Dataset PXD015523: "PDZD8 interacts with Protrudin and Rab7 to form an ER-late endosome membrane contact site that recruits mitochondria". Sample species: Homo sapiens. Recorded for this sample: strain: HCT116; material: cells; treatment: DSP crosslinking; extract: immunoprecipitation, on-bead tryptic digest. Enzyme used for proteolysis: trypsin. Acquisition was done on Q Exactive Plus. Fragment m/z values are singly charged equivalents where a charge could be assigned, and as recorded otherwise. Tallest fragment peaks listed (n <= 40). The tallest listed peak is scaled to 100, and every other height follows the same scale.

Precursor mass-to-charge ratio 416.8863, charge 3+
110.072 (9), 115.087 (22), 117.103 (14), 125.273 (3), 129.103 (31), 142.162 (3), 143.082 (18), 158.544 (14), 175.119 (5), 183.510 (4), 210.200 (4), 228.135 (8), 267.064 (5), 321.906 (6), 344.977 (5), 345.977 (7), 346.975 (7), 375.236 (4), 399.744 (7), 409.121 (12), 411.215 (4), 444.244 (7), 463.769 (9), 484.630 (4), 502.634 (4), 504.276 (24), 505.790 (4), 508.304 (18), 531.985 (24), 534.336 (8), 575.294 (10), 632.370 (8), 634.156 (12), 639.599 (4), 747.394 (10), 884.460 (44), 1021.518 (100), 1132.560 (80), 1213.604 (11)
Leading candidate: VQHHDKEISR, 99%
Modified residues: none; Molecular formula: C52H85N19O17; Theoretical neutral mass: 1247.6371 Da; Precursor mass error: -0.0 ppm; Intensity explained: 53%; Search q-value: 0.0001; Precursor neutral mass: 1247.637 Da; Order taken from the database: I8-S9
Identified fragments: {"Imm-H": 110.072, "y1": 175.119, "b2": 228.135, "y3": 375.236, "parent-NH3 3+": 411.215, "y4": 504.276, "y9 2+": 575.294, "y5": 632.370, "y6": 747.394, "y7": 884.460, "y8": 1021.518, "y9-NH3": 1132.560}